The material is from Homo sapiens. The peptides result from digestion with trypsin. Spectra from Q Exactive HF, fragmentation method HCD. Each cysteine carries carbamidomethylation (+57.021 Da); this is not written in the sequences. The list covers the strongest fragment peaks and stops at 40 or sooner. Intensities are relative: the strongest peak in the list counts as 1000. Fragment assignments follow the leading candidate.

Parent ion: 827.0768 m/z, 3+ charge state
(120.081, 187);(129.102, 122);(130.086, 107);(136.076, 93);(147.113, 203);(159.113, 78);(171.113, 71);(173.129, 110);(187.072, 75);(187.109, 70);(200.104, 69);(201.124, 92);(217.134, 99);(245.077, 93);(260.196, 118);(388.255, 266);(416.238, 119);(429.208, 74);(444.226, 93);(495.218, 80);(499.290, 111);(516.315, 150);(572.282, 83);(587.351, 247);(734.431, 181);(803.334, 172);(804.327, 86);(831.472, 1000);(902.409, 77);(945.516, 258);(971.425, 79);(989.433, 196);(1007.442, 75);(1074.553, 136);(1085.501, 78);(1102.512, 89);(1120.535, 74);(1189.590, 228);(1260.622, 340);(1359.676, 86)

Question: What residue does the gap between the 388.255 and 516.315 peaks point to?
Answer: The peaks are 128.060 apart, matching glutamine (Q) with residue mass 128.059.

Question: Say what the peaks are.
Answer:
y8: 831.47
y12: 1260.62
y4: 388.26
y9: 945.52
y6: 587.35
y11: 1189.59
y1: 147.11
b11-H2O: 989.43
Imm-F: 120.08
y7: 734.43
b9-H2O: 803.33
y5: 516.32
y10: 1074.55
y1-H2O: 129.10
y8 2+: 416.24
y2: 260.20
y5-NH3: 499.29
int. SL-CO: 173.13
y1-NH3: 130.09
int. PFAQ: 444.23
int. DE: 245.08
int. SL: 201.12
b12-H2O: 1102.51
b9-NH3: 804.33
y13: 1359.68
int. PFAQGA: 572.28
a2: 159.11
b10-H2O: 902.41
b11: 1007.44
int. AD: 187.07
b5: 429.21
b12: 1120.54
int. VA: 171.11
b2: 187.11
int. AQ: 200.10

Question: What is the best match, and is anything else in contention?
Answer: VSNGAGTM(ox)SVSLVADENPFAQGALK
Confidence in the match: secure

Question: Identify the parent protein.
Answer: Gelsolin (GSN, P06396), residues 303 to 327.

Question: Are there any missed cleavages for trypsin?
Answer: No site was missed.

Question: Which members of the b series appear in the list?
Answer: b2, b5, b11 and b12.